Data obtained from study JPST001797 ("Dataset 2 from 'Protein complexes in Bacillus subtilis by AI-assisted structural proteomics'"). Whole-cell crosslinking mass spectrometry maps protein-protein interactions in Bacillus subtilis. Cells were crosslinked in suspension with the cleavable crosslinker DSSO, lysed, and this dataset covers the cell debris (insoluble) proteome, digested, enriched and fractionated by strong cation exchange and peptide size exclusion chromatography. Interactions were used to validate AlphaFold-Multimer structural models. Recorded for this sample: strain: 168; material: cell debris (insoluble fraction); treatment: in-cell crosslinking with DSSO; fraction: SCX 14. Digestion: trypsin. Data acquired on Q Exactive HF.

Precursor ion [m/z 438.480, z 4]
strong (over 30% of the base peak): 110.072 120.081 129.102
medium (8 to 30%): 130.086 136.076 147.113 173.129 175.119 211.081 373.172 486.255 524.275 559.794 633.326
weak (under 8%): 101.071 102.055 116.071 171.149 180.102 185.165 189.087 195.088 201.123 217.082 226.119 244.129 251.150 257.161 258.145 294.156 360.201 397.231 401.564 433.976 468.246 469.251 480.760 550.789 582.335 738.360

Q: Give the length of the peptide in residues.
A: 15 residues long.

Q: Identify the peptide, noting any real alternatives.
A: KDELFASLRDETAQK
Match probability: 99%

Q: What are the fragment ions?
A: 120.081: Imm-F, 129.102: y(1)-H2O, 559.794: y(10)^2+, 524.275: y(9)^2+, 147.113: y(1), 486.255: b(4), 633.326: b(5), 130.086: y(1)-NH3, 373.172: b(3), 173.129: int. SL-CO, 244.129: b(2), 480.760: y(8)^2+, 258.145: y(2)-NH3, 201.123: int. SL, 468.246: b(4)-H2O, 257.161: y(2)-H2O, 433.976: precursor-H2O^4+, 550.789: y(10)-H2O^2+, 101.071: Imm-Q, 102.055: Imm-E, 226.119: b(2)-H2O

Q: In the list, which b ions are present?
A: b2, b3, b4 and b5.

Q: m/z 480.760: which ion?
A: m/z 480.760 corresponds to y(8)^2+, i.e. the last 8 residues (LRDETAQK), charge 2+.

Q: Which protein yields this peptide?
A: Uncharacterized membrane protein YvbJ (yvbJ, O32247), residues 132 to 146.

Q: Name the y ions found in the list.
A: y1, y8, y9 and y10.